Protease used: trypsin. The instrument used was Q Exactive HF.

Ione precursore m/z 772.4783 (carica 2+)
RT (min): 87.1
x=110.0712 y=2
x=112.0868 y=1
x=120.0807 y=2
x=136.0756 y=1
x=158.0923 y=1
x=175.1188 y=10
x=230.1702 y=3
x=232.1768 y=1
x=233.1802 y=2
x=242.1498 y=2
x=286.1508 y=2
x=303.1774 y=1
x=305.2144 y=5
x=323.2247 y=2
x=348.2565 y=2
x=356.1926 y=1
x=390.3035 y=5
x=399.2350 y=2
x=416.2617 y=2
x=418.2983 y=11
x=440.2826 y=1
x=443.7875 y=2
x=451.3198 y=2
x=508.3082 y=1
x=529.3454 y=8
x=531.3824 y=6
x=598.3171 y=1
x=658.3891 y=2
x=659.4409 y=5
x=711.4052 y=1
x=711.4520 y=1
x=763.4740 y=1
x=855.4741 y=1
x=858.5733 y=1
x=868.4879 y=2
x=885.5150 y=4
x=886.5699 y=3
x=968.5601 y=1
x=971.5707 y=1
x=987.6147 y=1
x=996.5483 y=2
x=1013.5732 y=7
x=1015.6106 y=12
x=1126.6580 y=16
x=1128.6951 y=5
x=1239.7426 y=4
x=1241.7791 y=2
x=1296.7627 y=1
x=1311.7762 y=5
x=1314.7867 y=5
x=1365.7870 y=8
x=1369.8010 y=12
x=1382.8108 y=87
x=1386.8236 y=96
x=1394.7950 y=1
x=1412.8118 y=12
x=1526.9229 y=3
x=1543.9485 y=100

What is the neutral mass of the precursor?
Taking the proton mass 1.00728 off the m/z and then multiplying by 2 gives 1542.942 Da.

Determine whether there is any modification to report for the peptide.
Yes, namely a TMTpro tag on the N-terminus.

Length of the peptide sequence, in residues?
Length: 10 residues.

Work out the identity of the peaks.
175.12,y1 +R
303.18,y2 +Q
416.26,y3 +L
529.35,y4 +I
658.39,y5 +E
885.52,y7 +NL
1013.57,y8 +Q
1126.66,y9 +L
418.30,b1 +[TMTpro]-L
531.38,b2 +L
659.44,b3 +Q
886.57,b5 +NL
1015.61,b6 +E
1128.70,b7 +I
1241.78,b8 +L
158.09,y1-NH3
286.15,y2-NH3
399.24,y3-NH3
868.49,y7-NH3
996.55,y8-NH3
390.30,a1
858.57,a5
987.61,a6
763.47,prec-H2O 2+
1543.95,prec
356.19,internal-LQN
112.09,imm(R-NH3)
305.21,tag ion

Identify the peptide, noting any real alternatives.
[TMTpro]-LLQNLEILQR
Certainty: near certain, 99%